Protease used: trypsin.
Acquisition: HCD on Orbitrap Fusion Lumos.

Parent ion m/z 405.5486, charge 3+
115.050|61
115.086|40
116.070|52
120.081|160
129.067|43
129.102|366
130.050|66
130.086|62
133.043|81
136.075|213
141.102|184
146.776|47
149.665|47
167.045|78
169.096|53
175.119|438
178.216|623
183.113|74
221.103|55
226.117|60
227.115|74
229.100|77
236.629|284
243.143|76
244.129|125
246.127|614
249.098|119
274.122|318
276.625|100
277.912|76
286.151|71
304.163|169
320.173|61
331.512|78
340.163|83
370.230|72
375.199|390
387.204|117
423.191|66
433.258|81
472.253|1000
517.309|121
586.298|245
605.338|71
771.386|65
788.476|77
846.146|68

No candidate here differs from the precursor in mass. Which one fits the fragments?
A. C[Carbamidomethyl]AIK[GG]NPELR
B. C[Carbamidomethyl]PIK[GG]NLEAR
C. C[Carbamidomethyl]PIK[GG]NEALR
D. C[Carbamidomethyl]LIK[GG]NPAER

D, i.e. C[Carbamidomethyl]LIK[GG]NPAER. The b and y ions that match come to 1 for A, 2 for B, 1 for C and 8 for D.

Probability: 0.99
Peak annotations:
133.04 a1
141.10 int(PA-CO)
169.10 int(PA)
175.12 y1
236.63 y4²⁺
246.13 a2
274.12 b2
286.15 y2-H2O
304.16 y2
375.20 y3
387.20 b3
472.25 y4
586.30 y5